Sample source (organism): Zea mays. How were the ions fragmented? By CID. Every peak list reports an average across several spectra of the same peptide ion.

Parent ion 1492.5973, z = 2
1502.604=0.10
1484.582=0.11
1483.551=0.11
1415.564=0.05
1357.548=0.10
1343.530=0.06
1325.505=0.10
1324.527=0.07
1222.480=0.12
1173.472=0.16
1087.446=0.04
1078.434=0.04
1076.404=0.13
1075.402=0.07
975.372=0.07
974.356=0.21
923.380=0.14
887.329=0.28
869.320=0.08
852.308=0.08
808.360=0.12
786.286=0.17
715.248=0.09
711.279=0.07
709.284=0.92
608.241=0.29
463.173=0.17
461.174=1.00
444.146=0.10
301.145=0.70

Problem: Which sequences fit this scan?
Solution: SYAYDDATSTFTC(+57.02)SGPSSYDVTFC(+57.02)PAN
Estimated confidence: secure

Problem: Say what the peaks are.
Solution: y3 = 301.145, y4 = 461.174, y5 = 608.241, y6 = 709.284, y7 = 808.360, y8 = 923.380, y10 = 1173.472, y12 = 1357.548, b6 = 715.248, b7 = 786.286, b8 = 887.329, b9 = 974.356, b10 = 1075.402, b11 = 1222.480, b13 = 1483.551, y4-NH3 = 444.146, y14-NH3 = 1484.582, b8-H2O = 869.320, b9 isotope = 975.372

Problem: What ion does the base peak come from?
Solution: That's y4 at m/z 461.174, in other words the last 4 residues (CPAN), charge 1+.